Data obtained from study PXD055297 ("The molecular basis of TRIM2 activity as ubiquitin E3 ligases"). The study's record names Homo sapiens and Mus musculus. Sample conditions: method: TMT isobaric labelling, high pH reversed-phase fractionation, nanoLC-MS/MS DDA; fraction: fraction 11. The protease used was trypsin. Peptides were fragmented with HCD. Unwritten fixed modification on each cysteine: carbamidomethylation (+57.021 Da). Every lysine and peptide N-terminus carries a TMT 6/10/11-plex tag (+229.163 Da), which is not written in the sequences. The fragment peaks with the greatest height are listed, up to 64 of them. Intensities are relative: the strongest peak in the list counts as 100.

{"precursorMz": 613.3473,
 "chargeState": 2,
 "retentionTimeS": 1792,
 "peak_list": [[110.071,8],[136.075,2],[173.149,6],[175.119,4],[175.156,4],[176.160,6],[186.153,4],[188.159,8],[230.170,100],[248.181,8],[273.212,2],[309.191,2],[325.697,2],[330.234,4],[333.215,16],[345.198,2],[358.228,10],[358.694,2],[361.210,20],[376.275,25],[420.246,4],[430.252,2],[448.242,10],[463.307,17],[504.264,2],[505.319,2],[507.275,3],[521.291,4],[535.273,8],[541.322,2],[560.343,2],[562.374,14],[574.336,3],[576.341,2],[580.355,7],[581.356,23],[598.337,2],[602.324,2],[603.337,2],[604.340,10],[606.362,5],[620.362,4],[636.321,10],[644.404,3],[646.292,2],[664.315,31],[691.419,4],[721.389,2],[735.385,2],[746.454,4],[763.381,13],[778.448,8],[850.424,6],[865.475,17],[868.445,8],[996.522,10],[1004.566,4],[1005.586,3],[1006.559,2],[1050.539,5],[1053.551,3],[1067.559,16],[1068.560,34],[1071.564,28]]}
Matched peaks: 376.275 (y1); 463.307 (y2); 562.374 (y3); 691.419 (y4); 778.448 (y5); 865.475 (y6); 361.210 (b1); 448.242 (b2); 535.273 (b3); 664.315 (b4); 763.381 (b5); 850.424 (b6); 333.215 (a1); 420.246 (a2); 507.275 (a3); 636.321 (a4); 735.385 (a5); 604.340 (precursor-H2O++); 230.170 (cleaved tag)
Best match: MSSEVSK
Assignment confidence: 99%
Lower-ranked matches: nothing close
Modified residues: only the fixed ones; Elemental formula: C46[13C]8H94N10[15N]2O17S; Backbone bonds with an ion: 6 of 6; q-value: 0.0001; Source protein: Nesprin-2 (Syne2, Q6ZWQ0); Taxon: Mus musculus; Neutral mass: 1224.680 Da; Order taken from the database: none